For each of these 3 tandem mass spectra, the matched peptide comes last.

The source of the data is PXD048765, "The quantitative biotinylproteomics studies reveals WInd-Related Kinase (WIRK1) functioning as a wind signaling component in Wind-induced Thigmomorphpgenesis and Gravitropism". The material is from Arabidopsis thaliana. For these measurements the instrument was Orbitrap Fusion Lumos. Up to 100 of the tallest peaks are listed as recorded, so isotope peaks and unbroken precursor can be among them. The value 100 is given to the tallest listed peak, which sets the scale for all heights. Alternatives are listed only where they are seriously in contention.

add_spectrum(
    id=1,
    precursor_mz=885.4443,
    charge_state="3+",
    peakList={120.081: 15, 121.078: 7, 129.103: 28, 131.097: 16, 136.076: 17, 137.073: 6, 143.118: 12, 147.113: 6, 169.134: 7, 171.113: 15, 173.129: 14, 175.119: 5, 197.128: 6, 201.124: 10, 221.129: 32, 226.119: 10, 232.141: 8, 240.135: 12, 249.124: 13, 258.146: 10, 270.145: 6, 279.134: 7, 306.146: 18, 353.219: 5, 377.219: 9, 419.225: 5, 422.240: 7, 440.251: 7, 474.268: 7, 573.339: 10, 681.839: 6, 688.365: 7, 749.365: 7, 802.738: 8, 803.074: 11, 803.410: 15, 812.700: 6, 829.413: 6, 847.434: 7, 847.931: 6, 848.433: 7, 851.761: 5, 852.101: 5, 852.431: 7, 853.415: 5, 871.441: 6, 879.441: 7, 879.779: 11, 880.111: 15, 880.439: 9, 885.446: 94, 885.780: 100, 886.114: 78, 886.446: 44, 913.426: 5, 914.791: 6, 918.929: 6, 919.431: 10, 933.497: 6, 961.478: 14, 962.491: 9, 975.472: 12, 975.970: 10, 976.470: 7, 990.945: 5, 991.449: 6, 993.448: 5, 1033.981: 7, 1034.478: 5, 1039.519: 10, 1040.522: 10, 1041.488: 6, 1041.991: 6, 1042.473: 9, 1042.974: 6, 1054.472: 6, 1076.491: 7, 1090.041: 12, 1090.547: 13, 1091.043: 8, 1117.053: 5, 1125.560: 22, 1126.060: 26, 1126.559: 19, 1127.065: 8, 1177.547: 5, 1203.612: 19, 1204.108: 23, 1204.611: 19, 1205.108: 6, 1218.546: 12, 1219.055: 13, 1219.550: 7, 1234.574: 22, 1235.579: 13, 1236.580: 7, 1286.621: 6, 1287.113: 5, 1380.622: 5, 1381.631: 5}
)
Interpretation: TFGVATKLDIMDKGTDC(cam)LDVLEGR [99%]
Peaks accounted for: 175.119 [y1], 232.141 [y2], 474.268 [y4], 573.339 [y5], 688.365 [y6], 961.478 [y8], 1177.547 [y10], 1234.574 [y11], 681.839 [y12^2], 918.929 [y16^2], 975.472 [y17^2], 1039.519 [y18^2], 1090.041 [y19^2], 1125.560 [y20^2], 1203.612 [y22^2], 802.738 [y22^3], 851.761 [y23^3], 249.124 [b2], 306.146 [b3], 933.497 [b9], 847.434 [b16^2], 1117.053 [y20-NH3^2], 221.129 [a2], 879.441 [p-H2O^3], 885.446 [p^3], 120.081 [immonium F], 803.074 [y22^3+i], 803.410 [y22^3+2i], 847.931 [b16^2+i], 848.433 [b16^2+2i], 852.101 [y23^3+i], 852.431 [y23^3+2i], 879.779 [p-H2O^3+i], 880.111 [p-H2O^3+2i], 880.439 [p-H2O^3+3i], 885.780 [p^3+i], 886.114 [p^3+2i], 886.446 [p^3+3i], 919.431 [y16^2+i], 962.491 [y8+i], 975.970 [y17^2+i], 976.470 [y17^2+2i], 1090.547 [y19^2+i], 1091.043 [y19^2+2i], 1126.060 [y20^2+i], 1126.559 [y20^2+2i], 1127.065 [y20^2+3i], 1204.108 [y22^2+i], 1204.611 [y22^2+2i], 1205.108 [y22^2+3i], 1235.579 [y11+i], 1236.580 [y11+2i]

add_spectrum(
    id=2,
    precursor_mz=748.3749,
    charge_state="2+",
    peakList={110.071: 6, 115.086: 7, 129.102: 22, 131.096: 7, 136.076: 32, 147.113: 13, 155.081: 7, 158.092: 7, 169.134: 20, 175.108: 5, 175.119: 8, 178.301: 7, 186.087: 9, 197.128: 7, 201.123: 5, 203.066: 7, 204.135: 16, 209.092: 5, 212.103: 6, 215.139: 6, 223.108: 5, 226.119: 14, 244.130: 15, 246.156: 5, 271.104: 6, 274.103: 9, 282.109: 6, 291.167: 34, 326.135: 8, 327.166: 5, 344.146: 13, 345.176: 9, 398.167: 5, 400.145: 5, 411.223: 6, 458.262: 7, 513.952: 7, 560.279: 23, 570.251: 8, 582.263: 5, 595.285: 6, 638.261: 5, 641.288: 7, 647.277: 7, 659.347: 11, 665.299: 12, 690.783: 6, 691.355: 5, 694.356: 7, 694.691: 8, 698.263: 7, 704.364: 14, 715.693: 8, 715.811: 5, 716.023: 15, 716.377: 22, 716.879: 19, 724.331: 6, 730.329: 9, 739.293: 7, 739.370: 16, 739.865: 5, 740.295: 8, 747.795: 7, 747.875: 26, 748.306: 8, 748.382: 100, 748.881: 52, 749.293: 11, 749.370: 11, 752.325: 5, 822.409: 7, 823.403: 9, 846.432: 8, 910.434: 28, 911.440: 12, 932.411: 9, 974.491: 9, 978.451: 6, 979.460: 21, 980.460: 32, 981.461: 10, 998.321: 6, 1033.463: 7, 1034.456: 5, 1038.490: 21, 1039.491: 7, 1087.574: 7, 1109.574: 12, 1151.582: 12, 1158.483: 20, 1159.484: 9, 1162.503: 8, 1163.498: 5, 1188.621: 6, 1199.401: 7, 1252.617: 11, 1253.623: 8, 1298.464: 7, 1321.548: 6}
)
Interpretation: DKTLQSVESM(ox)SVR [99%]
Peaks accounted for: 175.119 [y1], 595.285 [y5], 724.331 [y6], 823.403 [y7], 910.434 [y8], 1038.490 [y9], 1151.582 [y10], 1252.617 [y11], 244.130 [b2], 345.176 [b3], 458.262 [b4], 158.092 [y1-NH3], 846.432 [y8-CH4SO], 974.491 [y9-CH4SO], 1087.574 [y10-CH4SO], 1188.621 [y11-CH4SO], 226.119 [b2-H2O], 327.166 [b3-H2O], 716.377 [p-CH4SO^2], 739.370 [p-H2O^2], 748.382 [p^2], 716.879 [p-CH4SO^2+i], 739.865 [p-H2O^2+i], 748.881 [p^2+i], 749.370 [p^2+2i], 911.440 [y8+i], 1039.491 [y9+i], 1253.623 [y11+i]

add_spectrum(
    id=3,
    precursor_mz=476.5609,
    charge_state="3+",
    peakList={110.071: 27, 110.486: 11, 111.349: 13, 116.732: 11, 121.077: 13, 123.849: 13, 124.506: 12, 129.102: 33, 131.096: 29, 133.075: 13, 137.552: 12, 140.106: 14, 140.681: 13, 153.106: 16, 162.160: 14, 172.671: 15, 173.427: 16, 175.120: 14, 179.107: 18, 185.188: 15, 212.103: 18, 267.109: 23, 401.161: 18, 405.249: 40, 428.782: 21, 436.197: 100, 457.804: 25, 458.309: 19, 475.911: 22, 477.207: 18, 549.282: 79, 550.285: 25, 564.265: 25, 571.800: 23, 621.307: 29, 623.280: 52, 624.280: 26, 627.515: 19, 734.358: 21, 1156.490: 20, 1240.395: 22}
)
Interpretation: EHGEGIANAIC(cam)TR [99%]
Peaks accounted for: 175.120 [y1], 436.197 [y3], 549.282 [y4], 734.358 [y6], 267.109 [b2], 623.280 [b6], 110.071 [immonium H], 550.285 [y4+i], 624.280 [b6+i]